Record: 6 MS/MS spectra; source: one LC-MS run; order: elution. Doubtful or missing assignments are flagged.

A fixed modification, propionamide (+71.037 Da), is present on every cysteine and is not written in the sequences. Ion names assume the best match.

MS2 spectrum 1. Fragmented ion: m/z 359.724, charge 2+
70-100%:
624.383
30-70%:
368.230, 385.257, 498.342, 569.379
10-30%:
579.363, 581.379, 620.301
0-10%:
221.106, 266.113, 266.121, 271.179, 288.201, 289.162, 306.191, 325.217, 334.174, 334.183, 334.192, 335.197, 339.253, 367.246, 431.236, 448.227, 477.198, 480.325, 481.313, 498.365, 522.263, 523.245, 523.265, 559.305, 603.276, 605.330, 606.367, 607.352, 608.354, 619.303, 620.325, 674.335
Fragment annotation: nothing assigned
What it could be: no reliable match

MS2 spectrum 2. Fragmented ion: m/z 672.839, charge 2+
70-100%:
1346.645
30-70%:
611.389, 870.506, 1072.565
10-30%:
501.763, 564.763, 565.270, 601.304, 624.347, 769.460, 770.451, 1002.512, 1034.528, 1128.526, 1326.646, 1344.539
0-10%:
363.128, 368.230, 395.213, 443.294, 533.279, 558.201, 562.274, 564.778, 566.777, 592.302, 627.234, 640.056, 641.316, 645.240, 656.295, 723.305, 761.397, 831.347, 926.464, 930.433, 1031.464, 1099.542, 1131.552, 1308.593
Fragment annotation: nothing assigned
What it could be: no peptide assigned

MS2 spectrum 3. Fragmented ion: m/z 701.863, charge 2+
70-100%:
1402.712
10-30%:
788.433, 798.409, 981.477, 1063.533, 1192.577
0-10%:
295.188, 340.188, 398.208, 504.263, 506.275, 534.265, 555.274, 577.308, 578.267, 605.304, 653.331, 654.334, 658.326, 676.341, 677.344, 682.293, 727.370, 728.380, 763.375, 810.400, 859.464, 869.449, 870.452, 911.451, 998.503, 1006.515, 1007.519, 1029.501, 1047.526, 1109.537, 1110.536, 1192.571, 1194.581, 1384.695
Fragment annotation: [(727.370, "y6"), (798.409, "y7 +A"), (605.304, "b5"), (676.341, "b6 +A"), (763.375, "b7 +S"), (658.326, "b6-H2O"), (577.308, "a5"), (1402.712, "prec")]
What it could be: {"AFIWSASLNEHK": "60%"}

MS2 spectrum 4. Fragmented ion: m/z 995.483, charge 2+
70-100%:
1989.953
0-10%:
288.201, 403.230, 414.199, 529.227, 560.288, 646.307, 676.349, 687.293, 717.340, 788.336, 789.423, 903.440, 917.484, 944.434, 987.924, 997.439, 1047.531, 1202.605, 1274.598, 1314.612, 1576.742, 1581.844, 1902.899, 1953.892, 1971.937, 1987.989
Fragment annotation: [(288.201, "y2 +IR"), (403.230, "y3 +D"), (676.349, "y5 +CV"), (1902.899, "y15"), (1314.612, "b11"), (1989.953, "prec")]
What it could be: {"SQRYLADMFTTCVDIR": "75%"}

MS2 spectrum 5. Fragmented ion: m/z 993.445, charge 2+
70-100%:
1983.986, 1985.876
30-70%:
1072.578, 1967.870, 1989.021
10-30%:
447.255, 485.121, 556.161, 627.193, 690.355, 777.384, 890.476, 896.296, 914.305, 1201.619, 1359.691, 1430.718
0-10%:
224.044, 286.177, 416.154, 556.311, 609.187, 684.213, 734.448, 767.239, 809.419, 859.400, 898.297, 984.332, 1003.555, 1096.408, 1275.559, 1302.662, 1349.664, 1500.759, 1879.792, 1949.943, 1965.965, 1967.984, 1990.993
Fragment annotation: [(690.355, "y6"), (777.384, "y7 +S"), (1985.876, "prec")]
What it could be: {"LCSADEFPCTSGQCIAK": "60%"}

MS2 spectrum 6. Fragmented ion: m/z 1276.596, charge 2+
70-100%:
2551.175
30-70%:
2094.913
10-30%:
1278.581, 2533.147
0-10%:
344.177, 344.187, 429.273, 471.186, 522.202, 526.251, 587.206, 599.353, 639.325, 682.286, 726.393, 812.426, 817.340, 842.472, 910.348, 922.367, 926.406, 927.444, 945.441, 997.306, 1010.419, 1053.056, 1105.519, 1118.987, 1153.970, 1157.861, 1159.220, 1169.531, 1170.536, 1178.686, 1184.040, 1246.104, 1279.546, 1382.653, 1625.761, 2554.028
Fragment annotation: nothing assigned
What it could be: unidentified

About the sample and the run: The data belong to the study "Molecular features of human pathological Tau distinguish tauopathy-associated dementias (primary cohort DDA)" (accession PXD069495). The material is from Homo sapiens. Protease: trypsin. Instrument = timsTOF Pro.